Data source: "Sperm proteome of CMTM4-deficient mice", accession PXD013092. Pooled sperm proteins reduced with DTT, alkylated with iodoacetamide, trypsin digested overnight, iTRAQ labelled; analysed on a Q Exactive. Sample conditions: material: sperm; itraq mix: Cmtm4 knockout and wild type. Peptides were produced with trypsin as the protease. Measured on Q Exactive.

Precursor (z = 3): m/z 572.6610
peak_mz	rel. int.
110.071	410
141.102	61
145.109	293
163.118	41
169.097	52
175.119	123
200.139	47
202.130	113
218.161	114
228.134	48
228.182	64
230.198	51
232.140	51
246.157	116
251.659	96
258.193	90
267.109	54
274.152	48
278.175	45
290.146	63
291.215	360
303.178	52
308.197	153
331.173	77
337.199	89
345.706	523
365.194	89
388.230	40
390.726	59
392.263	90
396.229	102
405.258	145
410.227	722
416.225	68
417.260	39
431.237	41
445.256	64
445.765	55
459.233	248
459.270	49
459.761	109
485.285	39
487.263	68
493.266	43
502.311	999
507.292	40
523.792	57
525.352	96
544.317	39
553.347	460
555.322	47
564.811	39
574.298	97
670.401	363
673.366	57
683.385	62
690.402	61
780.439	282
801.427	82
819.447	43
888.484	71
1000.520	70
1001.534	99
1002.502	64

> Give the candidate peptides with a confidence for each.
- [+144.1021]-TPPIHEVQPAPNK[+144.1021] (99%)

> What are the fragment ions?
502.311	y3
410.227	b6++
345.706	b5++
553.347	b4
110.071	imm. H
670.401	y5
291.215	y1
145.109	tag ion
308.197	internal PPI
405.258	y2
246.157	b1
218.161	a1
459.761	b7++
574.298	internal PPIHE
525.352	a4
251.659	y3++
445.256	internal PPIH
690.402	b5
141.102	internal PA-CO
673.366	internal PPIHEV
523.792	b8++
267.109	internal HE
169.097	internal PA
228.134	internal VQ
200.139	internal VQ-CO
819.447	b6
388.230	y2-NH3
485.285	y3-NH3

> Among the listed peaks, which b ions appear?
b1, b4, b5, b6, b7 and b8.

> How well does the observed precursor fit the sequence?
Taking 572.6609 as the calculated m/z, the error equals +0.1 ppm.